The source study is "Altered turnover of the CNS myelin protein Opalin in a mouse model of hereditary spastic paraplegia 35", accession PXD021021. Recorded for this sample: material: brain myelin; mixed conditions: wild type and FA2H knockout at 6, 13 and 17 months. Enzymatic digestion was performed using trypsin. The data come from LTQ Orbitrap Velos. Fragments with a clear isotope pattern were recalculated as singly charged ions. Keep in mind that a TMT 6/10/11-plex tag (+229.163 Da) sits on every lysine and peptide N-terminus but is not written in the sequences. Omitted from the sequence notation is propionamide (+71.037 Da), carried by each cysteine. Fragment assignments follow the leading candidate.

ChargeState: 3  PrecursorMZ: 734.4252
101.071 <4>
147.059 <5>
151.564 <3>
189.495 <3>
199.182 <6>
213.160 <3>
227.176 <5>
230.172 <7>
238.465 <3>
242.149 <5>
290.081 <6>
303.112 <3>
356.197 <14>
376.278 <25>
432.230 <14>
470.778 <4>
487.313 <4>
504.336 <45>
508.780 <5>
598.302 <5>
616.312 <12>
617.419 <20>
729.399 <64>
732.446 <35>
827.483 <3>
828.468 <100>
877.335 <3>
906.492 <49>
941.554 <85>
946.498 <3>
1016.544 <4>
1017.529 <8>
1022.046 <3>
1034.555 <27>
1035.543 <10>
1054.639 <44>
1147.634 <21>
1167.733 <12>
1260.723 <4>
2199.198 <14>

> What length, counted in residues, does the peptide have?
It has 15 residues.

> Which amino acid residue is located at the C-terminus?
Lysine [K].

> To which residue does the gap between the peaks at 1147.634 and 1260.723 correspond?
A difference of 113.089 is observed; it matches leucine or isoleucine (L/I), residue mass 113.084.

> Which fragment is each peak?
101.071 = Q immonium, 199.182 = int(LL-CO), 213.160 = int(IV), 227.176 = int(LL), 230.172 = intact tag, 242.149 = int(LQ), 290.081 = int(CD), 303.112 = int(QC), 376.278 = y1, 432.230 = b2, 487.313 = y2-NH3, 504.336 = y2, 508.780 = y6-H2O++, 598.302 = b4-H2O, 616.312 = b4, 617.419 = y3, 729.399 = b5, 732.446 = y4, 828.468 = b6, 906.492 = y5, 941.554 = b7, 1016.544 = y6-H2O, 1017.529 = y6-NH3, 1034.555 = y6, 1054.639 = b8, 1147.634 = y7, 1167.733 = b9, 1260.723 = y8

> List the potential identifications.
SDPSIVLLLQCDIQK (confidence 99%)

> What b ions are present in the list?
b2, b4, b5, b6, b7, b8 and b9.

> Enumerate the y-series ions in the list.
y1, y2, y3, y4, y5, y6, y7 and y8.